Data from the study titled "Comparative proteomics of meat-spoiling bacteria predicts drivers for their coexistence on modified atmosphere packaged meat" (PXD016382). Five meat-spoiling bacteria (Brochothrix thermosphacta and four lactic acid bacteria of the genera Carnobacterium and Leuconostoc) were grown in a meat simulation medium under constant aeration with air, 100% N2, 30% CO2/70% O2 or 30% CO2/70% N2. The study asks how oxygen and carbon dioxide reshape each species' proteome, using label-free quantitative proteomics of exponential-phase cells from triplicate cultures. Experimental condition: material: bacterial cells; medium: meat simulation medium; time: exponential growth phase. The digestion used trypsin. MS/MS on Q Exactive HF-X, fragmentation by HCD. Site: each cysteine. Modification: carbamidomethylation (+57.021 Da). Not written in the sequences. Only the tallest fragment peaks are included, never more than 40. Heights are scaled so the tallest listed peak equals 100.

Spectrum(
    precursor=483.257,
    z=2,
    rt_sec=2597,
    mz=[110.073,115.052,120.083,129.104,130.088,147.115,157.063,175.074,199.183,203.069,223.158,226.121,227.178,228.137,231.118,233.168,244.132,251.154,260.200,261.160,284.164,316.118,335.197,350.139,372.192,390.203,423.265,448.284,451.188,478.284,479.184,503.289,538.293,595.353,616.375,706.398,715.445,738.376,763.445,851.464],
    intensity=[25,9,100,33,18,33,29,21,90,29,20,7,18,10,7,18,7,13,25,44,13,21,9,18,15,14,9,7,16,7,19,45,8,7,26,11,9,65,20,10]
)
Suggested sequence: SDFLLENK
Estimated probability: 99%
PTMs: none; Formula: C43H68N10O15; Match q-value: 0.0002; Protein match: Phosphoglycerate dehydrogenase (RAK27_02710, A0AAW9JXY9); Residues: 56-63; Species: Carnobacterium maltaromaticum; Measured neutral mass: 964.499 Da; Order not shown by the fragments: S1-D2
Ions assigned: 147.12 is y1 +K | 261.16 is y2 +N | 390.20 is y3 +E | 503.29 is y4 +L | 616.38 is y5 +L | 763.45 is y6 +F | 203.07 is b2 +SD | 350.14 is b3 +F | 129.10 is y1-H2O | 130.09 is y1-NH3 | 244.13 is y2-NH3 | 372.19 is y3-H2O | 175.07 is a2 | 120.08 is F immonium
Likely also present: LIAEDYIK, charge 2, m/z 482.78; its peaks: 227.18 is b2 | 260.20 is y2 | 423.27 is y3 | 538.29 is y4 | 738.38 is y6 | 851.46 is y7